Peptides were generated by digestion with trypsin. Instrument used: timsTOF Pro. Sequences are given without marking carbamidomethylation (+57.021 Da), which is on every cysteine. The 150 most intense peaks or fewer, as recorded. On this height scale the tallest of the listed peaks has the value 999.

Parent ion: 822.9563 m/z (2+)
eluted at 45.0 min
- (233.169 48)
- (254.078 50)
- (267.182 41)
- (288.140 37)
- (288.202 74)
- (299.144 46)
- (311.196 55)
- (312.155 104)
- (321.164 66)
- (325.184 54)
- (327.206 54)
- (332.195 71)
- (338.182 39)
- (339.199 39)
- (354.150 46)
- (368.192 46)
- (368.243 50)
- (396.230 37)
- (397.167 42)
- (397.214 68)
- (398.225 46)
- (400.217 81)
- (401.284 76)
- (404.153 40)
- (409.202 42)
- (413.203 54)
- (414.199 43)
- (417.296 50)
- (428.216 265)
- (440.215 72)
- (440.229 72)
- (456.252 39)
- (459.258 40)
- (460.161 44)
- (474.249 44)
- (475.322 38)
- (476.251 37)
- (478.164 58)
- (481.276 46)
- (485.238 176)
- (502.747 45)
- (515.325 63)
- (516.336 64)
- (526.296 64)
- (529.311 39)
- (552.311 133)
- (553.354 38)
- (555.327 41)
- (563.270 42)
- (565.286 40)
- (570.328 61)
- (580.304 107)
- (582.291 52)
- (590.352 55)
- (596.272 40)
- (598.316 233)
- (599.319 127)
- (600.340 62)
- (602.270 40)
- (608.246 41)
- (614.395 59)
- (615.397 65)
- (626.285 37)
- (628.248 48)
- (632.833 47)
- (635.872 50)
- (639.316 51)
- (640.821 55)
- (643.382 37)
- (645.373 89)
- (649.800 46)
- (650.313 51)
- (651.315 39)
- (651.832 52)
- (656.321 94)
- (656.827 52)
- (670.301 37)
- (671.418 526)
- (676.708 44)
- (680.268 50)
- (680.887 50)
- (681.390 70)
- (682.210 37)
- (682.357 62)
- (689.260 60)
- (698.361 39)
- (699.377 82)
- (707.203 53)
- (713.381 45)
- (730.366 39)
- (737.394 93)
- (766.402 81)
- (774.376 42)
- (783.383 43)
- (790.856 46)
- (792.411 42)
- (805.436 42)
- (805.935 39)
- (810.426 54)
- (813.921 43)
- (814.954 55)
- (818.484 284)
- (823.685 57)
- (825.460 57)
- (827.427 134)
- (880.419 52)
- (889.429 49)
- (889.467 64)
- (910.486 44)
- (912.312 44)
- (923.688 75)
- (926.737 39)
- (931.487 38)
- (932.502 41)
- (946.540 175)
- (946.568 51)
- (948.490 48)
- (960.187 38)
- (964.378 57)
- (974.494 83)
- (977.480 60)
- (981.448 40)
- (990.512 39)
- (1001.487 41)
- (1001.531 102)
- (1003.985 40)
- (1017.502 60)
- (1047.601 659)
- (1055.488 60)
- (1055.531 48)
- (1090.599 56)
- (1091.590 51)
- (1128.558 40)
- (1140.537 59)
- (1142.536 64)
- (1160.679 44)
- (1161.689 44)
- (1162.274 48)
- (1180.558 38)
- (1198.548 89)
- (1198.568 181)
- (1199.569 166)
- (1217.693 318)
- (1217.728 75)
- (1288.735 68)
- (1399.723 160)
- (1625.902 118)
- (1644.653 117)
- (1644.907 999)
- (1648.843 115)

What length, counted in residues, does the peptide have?
Residue count: 16.

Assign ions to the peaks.
y2 288.202, y3 401.284, y4 515.325, y5 614.395, y6 671.418, y7 818.484, y8 946.540, y9 1047.601, y10 1160.679, y11 1217.693, y12 1288.735, y15^2 766.402, b5 428.216, b6 485.238, b7 598.316, b8 699.377, b9 827.427, b10 974.494, y11-H2O^2 600.340, y12-H2O^2 635.872, b7-H2O 580.304, a5 400.217, prec 1644.907, b7 isotope 599.319, y10 isotope 1161.689

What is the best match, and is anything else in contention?
LGDAAGLTQFGVNLLR
Assignment confidence: 99%

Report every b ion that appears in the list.
b5, b6, b7, b8, b9 and b10.

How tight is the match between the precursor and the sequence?
The error is -0.9 ppm, given a calculated m/z of 822.9570.

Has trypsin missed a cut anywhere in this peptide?
Zero missed sites.

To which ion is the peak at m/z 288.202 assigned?
You are looking at y2 at m/z 288.202, which corresponds to the last 2 residues (LR), charge 1+.